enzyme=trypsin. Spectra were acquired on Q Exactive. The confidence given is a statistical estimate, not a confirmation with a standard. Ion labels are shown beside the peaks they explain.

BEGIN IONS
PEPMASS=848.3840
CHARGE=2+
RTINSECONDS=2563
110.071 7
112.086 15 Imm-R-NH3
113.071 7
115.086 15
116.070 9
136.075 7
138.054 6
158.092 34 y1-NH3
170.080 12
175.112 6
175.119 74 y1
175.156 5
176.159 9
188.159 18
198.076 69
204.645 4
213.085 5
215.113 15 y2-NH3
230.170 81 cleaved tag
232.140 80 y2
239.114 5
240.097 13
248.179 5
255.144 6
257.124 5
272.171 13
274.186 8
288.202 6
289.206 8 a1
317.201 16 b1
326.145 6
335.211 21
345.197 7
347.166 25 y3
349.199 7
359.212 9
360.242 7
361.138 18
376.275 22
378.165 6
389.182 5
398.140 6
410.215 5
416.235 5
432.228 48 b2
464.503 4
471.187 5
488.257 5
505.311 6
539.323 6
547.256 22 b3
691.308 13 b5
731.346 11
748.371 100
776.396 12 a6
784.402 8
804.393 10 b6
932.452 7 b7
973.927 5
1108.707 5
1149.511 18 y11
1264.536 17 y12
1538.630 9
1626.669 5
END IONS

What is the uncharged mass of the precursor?
1694.753 Da = 2 × (m/z − 1.00728).

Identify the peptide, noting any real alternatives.
[TMT6plex]-SN[Deamidated]DSGIQQSSDDGR
How sure: near certain

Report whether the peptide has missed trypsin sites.
No missed sites.

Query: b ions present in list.
b1, b2, b3, b5, b6 and b7.

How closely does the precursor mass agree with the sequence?
The error is -0.7 ppm, given a calculated m/z of 848.3846.

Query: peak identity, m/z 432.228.
At m/z 432.228: b2, corresponding to the first 2 residues (SN), charge 1+.